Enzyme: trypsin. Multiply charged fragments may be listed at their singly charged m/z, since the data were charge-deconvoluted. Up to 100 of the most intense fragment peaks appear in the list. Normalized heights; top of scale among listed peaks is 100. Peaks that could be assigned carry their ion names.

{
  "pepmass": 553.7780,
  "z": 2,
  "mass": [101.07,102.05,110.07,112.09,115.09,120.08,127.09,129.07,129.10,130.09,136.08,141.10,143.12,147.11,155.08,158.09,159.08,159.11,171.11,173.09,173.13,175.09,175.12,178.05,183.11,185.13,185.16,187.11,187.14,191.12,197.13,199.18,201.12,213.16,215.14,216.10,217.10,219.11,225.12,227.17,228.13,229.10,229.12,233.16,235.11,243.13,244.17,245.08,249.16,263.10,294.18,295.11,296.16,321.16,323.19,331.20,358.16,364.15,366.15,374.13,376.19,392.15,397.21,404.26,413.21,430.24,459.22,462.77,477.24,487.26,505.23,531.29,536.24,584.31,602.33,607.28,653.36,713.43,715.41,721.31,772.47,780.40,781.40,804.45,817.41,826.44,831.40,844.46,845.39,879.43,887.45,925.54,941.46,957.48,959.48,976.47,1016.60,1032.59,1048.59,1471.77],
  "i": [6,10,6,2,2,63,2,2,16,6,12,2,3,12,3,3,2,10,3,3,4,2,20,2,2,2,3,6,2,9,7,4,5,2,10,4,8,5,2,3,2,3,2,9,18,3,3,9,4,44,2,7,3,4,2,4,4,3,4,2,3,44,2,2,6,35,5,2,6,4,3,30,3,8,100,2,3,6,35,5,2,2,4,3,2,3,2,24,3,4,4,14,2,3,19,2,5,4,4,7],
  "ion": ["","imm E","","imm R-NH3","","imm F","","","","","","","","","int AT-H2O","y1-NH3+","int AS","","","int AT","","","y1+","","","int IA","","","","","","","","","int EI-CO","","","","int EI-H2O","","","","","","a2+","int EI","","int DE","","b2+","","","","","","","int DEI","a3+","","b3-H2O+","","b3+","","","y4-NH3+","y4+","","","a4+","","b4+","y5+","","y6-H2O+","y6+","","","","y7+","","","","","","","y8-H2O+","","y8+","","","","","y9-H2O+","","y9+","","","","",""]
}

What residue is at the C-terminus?
Arginine (R)

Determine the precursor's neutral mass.
From (m/z − 1.00728) × 2 we get 1105.541 Da.

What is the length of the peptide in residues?
10 amino acid residues.

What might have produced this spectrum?
1. FDEIATPASR, 0.99

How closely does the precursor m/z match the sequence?
Computed m/z 553.7775, giving +1.0 ppm error.

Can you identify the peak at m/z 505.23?
m/z 505.23 is due to b4+, that is, the first 4 residues (FDEI), charge 1+.